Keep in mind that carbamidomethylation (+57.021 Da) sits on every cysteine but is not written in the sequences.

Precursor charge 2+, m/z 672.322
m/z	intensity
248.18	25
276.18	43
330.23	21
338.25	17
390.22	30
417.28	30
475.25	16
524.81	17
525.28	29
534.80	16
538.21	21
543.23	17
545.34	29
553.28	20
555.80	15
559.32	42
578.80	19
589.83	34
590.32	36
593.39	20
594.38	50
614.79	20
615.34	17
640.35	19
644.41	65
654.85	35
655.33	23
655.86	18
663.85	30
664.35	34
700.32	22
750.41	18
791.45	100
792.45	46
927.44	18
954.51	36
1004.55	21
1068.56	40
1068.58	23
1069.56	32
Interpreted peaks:
417.28: y3
545.34: y4
644.41: y5
791.45: y6
954.51: y7
1068.56: y8
534.80: y8++
276.18: b2
390.22: b3
553.28: b4
700.32: b5
927.44: b7
248.18: a2
525.28: a4
792.45: y6 M+1
Best match: FQNYM(ox)VQLER
Chance of being right: 99%
Competing matches: none
Mods: oxidation on M5
Intensity explained: 47%
Protein: Vacuolar morphogenesis protein 6 (VAM6, Q07468)
Protein positions: 457-466
Measured neutral mass: 1342.629 Da
Order not fixed by the main ion series: F1-Q2, L8-R10

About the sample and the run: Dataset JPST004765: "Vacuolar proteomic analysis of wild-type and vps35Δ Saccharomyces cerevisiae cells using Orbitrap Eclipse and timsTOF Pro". Derived from Saccharomyces cerevisiae. Conditions of this sample: strain: BY4741; material: isolated vacuoles; genotype: wild type; time: stationary phase. Protease used: trypsin. Low-resolution MS/MS; allow 0.5 m/z on fragment masses.